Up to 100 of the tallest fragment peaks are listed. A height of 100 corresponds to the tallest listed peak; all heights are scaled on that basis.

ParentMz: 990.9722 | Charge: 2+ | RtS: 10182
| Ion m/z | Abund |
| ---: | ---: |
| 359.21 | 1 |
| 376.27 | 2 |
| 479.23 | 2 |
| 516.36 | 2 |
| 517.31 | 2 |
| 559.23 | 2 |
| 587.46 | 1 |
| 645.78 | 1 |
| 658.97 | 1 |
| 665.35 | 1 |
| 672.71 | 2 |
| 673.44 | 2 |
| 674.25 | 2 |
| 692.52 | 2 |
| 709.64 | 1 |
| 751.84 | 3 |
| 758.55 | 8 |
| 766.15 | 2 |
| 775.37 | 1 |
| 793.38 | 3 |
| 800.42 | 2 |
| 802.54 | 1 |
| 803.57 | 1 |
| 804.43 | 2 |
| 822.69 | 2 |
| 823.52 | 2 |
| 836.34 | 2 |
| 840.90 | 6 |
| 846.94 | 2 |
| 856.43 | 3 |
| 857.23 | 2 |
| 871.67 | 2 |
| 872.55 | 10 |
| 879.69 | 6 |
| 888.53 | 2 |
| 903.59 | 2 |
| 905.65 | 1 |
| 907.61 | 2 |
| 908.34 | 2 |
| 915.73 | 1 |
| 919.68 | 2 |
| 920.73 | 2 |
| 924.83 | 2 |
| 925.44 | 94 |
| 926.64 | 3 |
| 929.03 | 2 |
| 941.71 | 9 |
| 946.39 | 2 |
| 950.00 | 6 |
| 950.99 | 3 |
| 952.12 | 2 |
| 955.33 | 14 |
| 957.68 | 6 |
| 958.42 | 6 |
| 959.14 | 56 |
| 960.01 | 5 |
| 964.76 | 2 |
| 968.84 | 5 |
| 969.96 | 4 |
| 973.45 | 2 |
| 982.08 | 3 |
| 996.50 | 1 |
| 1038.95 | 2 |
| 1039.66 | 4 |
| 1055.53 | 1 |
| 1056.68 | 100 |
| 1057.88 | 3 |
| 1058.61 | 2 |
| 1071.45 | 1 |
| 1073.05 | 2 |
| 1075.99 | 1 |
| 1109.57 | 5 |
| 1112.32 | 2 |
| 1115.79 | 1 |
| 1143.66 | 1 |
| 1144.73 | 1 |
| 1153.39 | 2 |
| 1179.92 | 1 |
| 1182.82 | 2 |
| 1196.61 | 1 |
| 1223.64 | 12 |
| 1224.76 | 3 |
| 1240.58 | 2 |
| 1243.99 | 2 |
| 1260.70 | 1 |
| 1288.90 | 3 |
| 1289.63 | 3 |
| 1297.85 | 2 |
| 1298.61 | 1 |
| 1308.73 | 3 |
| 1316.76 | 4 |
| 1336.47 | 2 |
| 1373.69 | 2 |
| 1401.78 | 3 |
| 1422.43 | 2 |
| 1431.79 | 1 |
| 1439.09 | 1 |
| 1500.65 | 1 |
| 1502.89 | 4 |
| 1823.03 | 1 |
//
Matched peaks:
m/z 1056.68: b8
m/z 925.44: y7
m/z 1223.64: y10
m/z 872.55: b6
m/z 758.55: b5
m/z 957.68: a7
m/z 1109.57: y9
m/z 1502.89: b12
m/z 1316.76: b10
m/z 1039.66: b8-NH3
m/z 982.08: parent-H2O++
m/z 1057.88: b8 isotope
m/z 926.64: y7 isotope
m/z 1224.76: y10 isotope
m/z 516.36: a3
Assignment: (tmt)-EANTLNLAPYDAC(cam)WN
Confidence in the match: near certain
Modified residues: a TMT 6/10/11-plex tag on the N-terminus and carbamidomethylation on C13
Calculated mass: 1979.9250 Da
Bond coverage: 5 of 14
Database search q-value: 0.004
Source protein: Translation initiation factor eIF2B subunit gamma (EIF2B3, Q9NR50)
Organism: Homo sapiens
Peptide ends: one end was not made by the enzyme

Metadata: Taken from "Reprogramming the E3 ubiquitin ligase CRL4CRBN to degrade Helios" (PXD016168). Sample: Homo sapiens. Experimental condition: run type: fraction series; strain: Jurkat; material: cells; health: T-cell acute lymphoblastic leukemia cell line; time: 4 hours; tmt channels: vehicle (DMSO) x3, ALV1 1 µM, ALV2 1 µM; fraction: 21. Protein cleavage by trypsin. Acquired on Orbitrap Fusion Lumos with CID. Low-resolution MS/MS; allow 0.5 m/z on fragment masses.